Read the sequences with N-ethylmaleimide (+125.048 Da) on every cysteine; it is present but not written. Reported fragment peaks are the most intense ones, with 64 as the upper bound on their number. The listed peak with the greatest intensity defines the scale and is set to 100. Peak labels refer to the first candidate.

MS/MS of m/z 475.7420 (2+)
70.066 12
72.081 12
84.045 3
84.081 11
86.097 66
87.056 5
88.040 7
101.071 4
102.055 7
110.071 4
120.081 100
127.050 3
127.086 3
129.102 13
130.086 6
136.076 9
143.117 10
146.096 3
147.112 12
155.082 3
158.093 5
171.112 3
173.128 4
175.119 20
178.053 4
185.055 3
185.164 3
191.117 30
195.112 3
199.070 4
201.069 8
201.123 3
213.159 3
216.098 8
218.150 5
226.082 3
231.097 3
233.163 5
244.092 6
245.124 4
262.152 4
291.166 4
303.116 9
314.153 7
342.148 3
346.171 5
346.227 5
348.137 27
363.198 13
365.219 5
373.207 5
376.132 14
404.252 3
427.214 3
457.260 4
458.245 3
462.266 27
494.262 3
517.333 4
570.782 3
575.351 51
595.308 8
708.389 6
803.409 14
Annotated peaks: 72.081 imm. V, 86.097 imm. L/I, 120.081 imm. F, 158.093 y1-NH3+, 173.128 internal-VT-CO, 175.119 y1+, 185.164 internal-LV-CO, 201.123 internal-VT, 213.159 internal-LV, 245.124 y2-NH3+, 262.152 y2+, 314.153 internal-CL-CO, 342.148 internal-CL, 346.171 y3-NH3+, 348.137 a2+, 363.198 y3+, 376.132 b2+, 462.266 y4+, 575.351 y5+, 803.409 y6+
Call: FCLVTSR, probability 0.99
Modifications: only the fixed ones
Molecular formula: C42H67N11O12S
Monoisotopic mass: 949.4691 Da
Error: +0.3 ppm
Protein: Tripartite motif-containing protein 72 (Trim72, A0JPQ4)
Location: 241-247
Taxon: Rattus norvegicus

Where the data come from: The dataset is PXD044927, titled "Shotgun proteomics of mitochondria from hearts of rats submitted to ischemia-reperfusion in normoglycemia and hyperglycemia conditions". The biological source of the sample is Rattus norvegicus. Recorded for this sample: material: cardiac mitochondria; treatment: ex vivo ischemia-reperfusion; medium: hyperglycemic Krebs-Henseleit buffer. The digestion used trypsin. MS/MS acquired on Q Exactive HF.